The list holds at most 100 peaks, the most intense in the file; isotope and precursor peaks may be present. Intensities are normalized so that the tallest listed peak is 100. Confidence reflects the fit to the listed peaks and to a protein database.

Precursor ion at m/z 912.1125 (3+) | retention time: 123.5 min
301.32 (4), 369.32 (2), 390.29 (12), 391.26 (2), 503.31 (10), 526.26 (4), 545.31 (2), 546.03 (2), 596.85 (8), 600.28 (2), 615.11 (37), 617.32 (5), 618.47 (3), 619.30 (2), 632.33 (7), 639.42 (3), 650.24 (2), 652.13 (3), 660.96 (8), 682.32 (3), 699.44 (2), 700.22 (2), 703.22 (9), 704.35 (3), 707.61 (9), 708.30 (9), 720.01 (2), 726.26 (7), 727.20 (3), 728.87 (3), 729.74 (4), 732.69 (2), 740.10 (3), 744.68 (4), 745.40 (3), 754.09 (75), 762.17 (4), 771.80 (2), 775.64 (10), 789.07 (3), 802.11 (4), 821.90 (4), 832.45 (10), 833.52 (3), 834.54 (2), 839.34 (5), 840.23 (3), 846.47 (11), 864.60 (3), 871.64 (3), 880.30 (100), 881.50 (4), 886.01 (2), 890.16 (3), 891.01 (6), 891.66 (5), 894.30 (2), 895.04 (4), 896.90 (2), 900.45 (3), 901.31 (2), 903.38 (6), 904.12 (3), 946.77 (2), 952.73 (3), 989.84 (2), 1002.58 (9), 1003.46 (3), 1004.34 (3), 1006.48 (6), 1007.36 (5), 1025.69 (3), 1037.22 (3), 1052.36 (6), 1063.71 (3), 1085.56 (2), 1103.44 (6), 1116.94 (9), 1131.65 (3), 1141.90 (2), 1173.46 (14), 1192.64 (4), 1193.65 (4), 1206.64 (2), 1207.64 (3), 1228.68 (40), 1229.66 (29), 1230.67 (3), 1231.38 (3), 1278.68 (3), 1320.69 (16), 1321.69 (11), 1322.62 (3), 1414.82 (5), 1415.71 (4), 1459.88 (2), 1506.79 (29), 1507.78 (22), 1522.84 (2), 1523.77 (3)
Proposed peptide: [+229.1629]-TITTEAC[+57.0215]GEQWPEGLEAEISQR (99%)
Chemical formula: C113[13C]4H185N30[15N]O42S | Precursor error: +1.4 ppm | Explained intensity: 53% | Bonds covered: 14 of 21 | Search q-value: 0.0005 | Protein: Pyruvate, phosphate dikinase (PPDK, A0SNX6) | Protein's organism: Paratrimastix pyriformis | Order not shown by the fragments: T1-T3, T4-E5, G14-L15, E16-A17, S20-R22
Annotated peaks:
y3 390.29
y3 iso1 391.26
y4 503.31
b3 545.31
y11^2+ 615.11
y5 632.33
y12^2+ 708.30
b11^2+ 754.09
b5 775.64
y7 832.45
y7 iso1 833.52
b6 846.47
y9 1002.58
y9 iso1 1003.46
b7 1006.48
b8 1063.71
b18^2+ 1116.94
y10 1131.65
b19^2+ 1173.46
b9 1192.64
y11 1228.68
y11 iso1 1229.66
b10 1320.69
b10 iso1 1321.69
y12 1414.82
y12 iso1 1415.71
b11 1506.79
b11 iso1 1507.78

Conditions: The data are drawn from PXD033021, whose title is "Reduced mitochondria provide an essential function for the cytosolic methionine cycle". Taxonomy: Paratrimastix pyriformis. The peptides come from proteins digested with trypsin. Mass spectrometer Orbitrap Fusion, fragmentation CID. MS2 resolution: low (0.5 m/z tolerance).